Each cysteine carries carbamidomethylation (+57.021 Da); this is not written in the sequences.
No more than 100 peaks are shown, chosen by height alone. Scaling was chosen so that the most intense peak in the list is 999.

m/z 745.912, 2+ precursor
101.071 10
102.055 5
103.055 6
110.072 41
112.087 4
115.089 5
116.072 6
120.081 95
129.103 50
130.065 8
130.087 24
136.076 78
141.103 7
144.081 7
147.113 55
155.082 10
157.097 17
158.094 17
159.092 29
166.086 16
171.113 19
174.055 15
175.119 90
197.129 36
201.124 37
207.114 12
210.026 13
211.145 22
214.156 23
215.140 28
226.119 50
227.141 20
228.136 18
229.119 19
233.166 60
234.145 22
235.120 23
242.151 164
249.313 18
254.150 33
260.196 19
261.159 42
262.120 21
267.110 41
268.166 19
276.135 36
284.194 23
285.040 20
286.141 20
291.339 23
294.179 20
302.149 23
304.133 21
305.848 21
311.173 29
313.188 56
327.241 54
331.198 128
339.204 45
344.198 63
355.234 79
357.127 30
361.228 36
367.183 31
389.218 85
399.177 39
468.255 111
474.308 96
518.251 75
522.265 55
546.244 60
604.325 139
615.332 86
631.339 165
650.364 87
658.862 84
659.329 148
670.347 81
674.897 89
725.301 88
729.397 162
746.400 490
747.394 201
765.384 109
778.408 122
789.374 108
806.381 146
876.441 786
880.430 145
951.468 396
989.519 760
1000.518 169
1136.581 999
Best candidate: AGLLFIFNFHPSK - 99%
Calculated mass: 1489.8082 Da
Matched intensity: 47%
Backbone bonds with an ion: 9 of 12
Taxon: Homo sapiens
Neutral mass: 1489.809 Da
Residues the ladder does not order: A1-L3, F7-N8
Identified fragments: 147.113 -> y1, 234.145 -> y2, 331.198 -> y3, 468.255 -> y4, 615.332 -> y5, 876.441 -> y7, 989.519 -> y8, 1136.581 -> y9, 242.151 -> b3, 355.234 -> b4, 129.103 -> y1-H2O, 130.087 -> y1-NH3, 313.188 -> y3-H2O, 101.071 -> a2, 214.156 -> a3, 327.241 -> a4, 171.113 -> GL internal, 233.166 -> LF-CO internal, 235.120 -> HP internal, 261.159 -> LF internal, 262.120 -> FN internal, 399.177 -> NFH internal, 546.244 -> FNFH internal, 110.072 -> imm(H), 120.081 -> imm(F)

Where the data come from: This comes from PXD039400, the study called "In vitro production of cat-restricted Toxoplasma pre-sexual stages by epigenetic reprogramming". Species listed for the study: Homo sapiens and Toxoplasma gondii RH. The sample: strain: RH AP2XII-1 mAID / AP2XI-2 mAID; material: infected human foreskin fibroblast cells; genotype: AP2XII-1 and AP2XI-2 conditional double knockdown (auxin-inducible degron); treatment: indole-3-acetic acid (AP2 depletion); time: 48 h; medium: DMEM with 10% fetal bovine serum. The proteins had been digested by trypsin. The spectra were recorded on Q Exactive HF.